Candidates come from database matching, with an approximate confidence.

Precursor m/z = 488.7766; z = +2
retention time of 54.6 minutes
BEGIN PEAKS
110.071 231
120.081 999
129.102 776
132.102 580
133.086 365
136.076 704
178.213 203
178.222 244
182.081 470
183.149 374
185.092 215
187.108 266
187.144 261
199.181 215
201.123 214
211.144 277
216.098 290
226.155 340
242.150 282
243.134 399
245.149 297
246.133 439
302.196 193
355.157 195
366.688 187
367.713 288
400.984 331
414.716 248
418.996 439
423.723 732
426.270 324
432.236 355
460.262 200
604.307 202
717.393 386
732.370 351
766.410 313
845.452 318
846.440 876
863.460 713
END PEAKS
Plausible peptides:
* LPKSFGSQL	99%
Elemental formula: C45H73N11O13
Theoretical neutral mass: 975.5389 Da
Cleavages seen: 5 of 8
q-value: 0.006
Species: Homo sapiens
Precursor neutral mass: 975.539 Da
Residues the ladder does not order: K3-S4, F5-S7
Marked peaks: 120.081 is F immonium | 132.102 is y1 | 183.149 is a2 | 211.144 is b2 | 216.098 is internal-SQ | 226.155 is internal-PK | 242.150 is y2-H2O | 243.134 is y2-NH3 | 414.716 is b8-NH3++ | 423.723 is y8-NH3++ | 426.270 is b4 | 432.236 is y8++ | 604.307 is internal-PKSFGS | 717.393 is b7 | 766.410 is y7 | 845.452 is b8 | 846.440 is y8-NH3 | 863.460 is y8

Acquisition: The analysed material came from Homo sapiens. Conditions of this sample: extract: HLA-I bound peptides (immunoprecipitation). Digestion: none; peptides measured without protease treatment. Instrument: Orbitrap Fusion Lumos, HCD.